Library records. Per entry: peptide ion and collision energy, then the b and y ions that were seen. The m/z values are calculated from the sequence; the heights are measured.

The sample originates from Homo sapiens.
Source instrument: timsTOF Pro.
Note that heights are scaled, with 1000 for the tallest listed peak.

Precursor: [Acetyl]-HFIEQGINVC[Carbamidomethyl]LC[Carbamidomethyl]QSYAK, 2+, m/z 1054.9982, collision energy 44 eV
mz = 327.145 | height = 1000 | id = b2
mz = 440.229 | height = 571 | id = b3
mz = 569.272 | height = 631 | id = b4
mz = 697.330 | height = 428 | id = b5
mz = 754.352 | height = 393 | id = b6
mz = 756.334 | height = 274 | id = y6
mz = 867.436 | height = 571 | id = b7
mz = 981.479 | height = 476 | id = b8
mz = 1080.547 | height = 298 | id = b9
mz = 1128.518 | height = 464 | id = y9
mz = 1242.561 | height = 345 | id = y10
mz = 1412.666 | height = 643 | id = y12

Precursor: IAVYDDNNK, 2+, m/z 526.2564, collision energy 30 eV
mz = 261.156 | height = 271 | id = y2
mz = 375.199 | height = 409 | id = y3
mz = 490.226 | height = 297 | id = y4
mz = 605.253 | height = 1000 | id = y5
mz = 768.316 | height = 866 | id = y6
mz = 867.384 | height = 383 | id = y7
mz = 938.421 | height = 216 | id = y8

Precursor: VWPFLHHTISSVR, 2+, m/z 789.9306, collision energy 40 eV
mz = 448.251 | height = 954 | id = y4
mz = 643.360 | height = 908 | id = b5
mz = 662.383 | height = 1000 | id = y6
mz = 917.478 | height = 938 | id = b7
mz = 936.501 | height = 508 | id = y8
mz = 1049.585 | height = 415 | id = y9

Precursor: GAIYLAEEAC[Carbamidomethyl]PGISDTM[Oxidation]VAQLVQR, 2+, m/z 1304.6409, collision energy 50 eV
mz = 303.178 | height = 800 | id = y2
mz = 402.246 | height = 420 | id = y3
mz = 515.330 | height = 460 | id = y4
mz = 518.297 | height = 420 | id = b5
mz = 589.334 | height = 590 | id = b6
mz = 714.426 | height = 600 | id = y6
mz = 718.377 | height = 460 | id = b7
mz = 847.420 | height = 1000 | id = b8
mz = 1078.487 | height = 510 | id = b10
mz = 1263.636 | height = 420 | id = y11
mz = 1530.794 | height = 510 | id = y14